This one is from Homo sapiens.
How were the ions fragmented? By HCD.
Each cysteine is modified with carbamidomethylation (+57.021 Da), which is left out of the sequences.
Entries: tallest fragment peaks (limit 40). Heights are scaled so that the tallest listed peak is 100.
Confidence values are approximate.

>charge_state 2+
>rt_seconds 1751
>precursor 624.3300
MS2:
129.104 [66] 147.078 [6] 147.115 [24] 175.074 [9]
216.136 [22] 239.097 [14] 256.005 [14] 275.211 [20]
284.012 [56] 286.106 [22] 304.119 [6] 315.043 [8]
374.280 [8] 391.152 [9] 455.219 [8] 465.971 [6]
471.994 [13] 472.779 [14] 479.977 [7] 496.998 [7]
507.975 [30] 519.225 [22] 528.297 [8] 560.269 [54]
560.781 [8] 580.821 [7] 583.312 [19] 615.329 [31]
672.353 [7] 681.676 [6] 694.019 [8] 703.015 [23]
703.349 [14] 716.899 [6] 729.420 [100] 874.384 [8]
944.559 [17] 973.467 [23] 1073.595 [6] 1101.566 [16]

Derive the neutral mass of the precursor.
It comes to 1246.645 Da, via (m/z − 1.00728) × 2.

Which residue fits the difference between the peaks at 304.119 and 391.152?
The observed gap, 87.033, agrees with the residue mass of serine (S), 87.032.

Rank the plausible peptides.
SSESKPEEVKK
Estimated confidence: 99%

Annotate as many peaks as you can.
y1 (147.12); y2 (275.21); y3 (374.28); y6 (729.42); y8 (944.56); y8++ (472.78); y9 (1073.60); y10++ (580.82); b2 (175.07); b3 (304.12); b4 (391.15); b8 (874.38); b9 (973.47); b10 (1101.57); y1-H2O (129.10); y9-H2O++ (528.30); b3-H2O (286.11); a2 (147.08); precursor-H2O++ (615.33); int PEEV (455.22); int PEEVK (583.31)

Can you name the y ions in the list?
y1, y2, y3, y6, y8, y9 and y10.